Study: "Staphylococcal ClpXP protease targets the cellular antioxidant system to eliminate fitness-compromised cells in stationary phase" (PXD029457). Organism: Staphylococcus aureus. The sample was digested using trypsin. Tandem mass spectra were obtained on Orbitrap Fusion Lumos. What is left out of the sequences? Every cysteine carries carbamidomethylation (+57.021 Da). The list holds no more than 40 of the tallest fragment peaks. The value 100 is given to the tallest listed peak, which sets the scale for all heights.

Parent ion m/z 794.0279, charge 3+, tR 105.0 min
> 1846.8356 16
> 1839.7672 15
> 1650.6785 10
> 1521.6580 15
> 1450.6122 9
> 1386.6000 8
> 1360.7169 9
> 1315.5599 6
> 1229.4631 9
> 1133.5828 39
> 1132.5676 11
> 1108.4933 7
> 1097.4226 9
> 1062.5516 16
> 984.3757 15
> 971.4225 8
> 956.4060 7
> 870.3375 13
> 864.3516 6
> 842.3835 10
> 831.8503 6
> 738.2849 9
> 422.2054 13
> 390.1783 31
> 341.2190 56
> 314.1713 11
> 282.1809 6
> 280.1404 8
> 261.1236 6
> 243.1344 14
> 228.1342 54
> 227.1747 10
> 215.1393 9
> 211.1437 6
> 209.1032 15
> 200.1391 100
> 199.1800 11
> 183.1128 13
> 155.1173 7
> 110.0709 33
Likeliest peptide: NLLEALNDQM[Oxidation]NHEYFAAHAY
Match confidence: 90%
PTMs: oxidation on M10 | Calculated monoisotopic mass: 2379.0590 Da | Share of listed intensity explained: 62% | Cleavages seen: 7 of 19 | From protein: Bacterial non-heme ferritin (ftnA, Q99SZ3) | Residues: 5-24 | Protein's organism: Staphylococcus aureus | Specificity: one end was not made by the enzyme | Order not fixed by the main ion series: N1-L2, E4-A5, L6-N11, Y14-A17, H18-Y20
Ion assignments: 110.07 (immonium H) | 199.18 (internal LL-CO) | 200.14 (a2) | 209.10 (internal AH) | 215.14 (internal LE-CO) | 227.17 (internal LL) | 228.13 (b2) | 243.13 (internal LE) | 280.14 (internal AAH) | 314.17 (internal LEA) | 341.22 (b3) | 390.18 (y3) | 842.38 (y7) | 971.42 (y8) | 1108.49 (y9) | 1521.66 (b13-NH3) | 1839.77 (y15)